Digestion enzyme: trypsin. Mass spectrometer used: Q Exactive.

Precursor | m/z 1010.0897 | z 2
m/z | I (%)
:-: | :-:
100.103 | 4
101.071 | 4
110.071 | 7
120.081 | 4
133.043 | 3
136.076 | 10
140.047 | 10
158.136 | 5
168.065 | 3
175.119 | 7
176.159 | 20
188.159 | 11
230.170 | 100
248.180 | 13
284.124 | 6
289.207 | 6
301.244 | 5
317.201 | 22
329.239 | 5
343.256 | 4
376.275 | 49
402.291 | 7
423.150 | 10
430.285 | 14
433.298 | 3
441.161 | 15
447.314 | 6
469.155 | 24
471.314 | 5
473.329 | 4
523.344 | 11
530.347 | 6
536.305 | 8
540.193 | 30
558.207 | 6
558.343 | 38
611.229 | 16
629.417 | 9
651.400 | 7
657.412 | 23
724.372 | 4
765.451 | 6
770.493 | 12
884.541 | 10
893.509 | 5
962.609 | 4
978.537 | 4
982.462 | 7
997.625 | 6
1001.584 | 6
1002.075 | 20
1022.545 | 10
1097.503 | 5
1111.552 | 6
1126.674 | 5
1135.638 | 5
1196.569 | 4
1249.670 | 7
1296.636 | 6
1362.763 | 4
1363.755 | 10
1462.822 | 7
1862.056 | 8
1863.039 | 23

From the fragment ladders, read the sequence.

Taking the precursor at m/z 1010.0897 with its charge of 2+, we get a neutral mass of 2018.165 Da.

With water plus a proton (19.018) as the starting point, the y ladder from the C-terminus reads:
y1 376.275: +357.257 = K(+229.16)
y2 523.344: +147.069 = F
y3 651.400: +128.056 = Q
y4 765.451: +114.051 = N
y5 893.509: +128.058 = Q
y6 1022.545: +129.036 = E
y7 1135.638: +113.093 = L/I
y8 1249.670: +114.032 = N
y9 1362.763: +113.093 = L/I
From the last y ion up to MH+: 656.41 = an unread stretch

b series, N-terminal residue first, counted from a proton (1.007):
b1 317.201: +316.194 = S with the terminal +229.16
b2 430.285: +113.084 = L/I
b3 558.343: +128.058 = Q
b4 657.412: +99.069 = V
b5 770.493: +113.081 = L/I
b6 884.541: +114.048 = N
b7 997.625: +113.084 = L/I
b8 1126.674: +129.049 = E

The peptide in the match is (tmt)-SLQVLNLEQNQFK(tmt), at 2018.157 Da by calculation. Caveat: nothing in these steps tells L from I.

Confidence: 99%
Ion assignments:
Q immonium	101.071
F immonium	120.081
cleaved tag	230.170
a1+	289.207
b1+	317.201
y1+	376.275
a2+	402.291
b2+	430.285
y2+	523.344
a3+	530.347
b3+	558.343
a4+	629.417
y3+	651.400
b4+	657.412
y4+	765.451
b5+	770.493
b6+	884.541
y5+	893.509
b7+	997.625
precursor-NH3++	1001.584
y6+	1022.545
b8+	1126.674
y7+	1135.638
y8+	1249.670
y9+	1362.763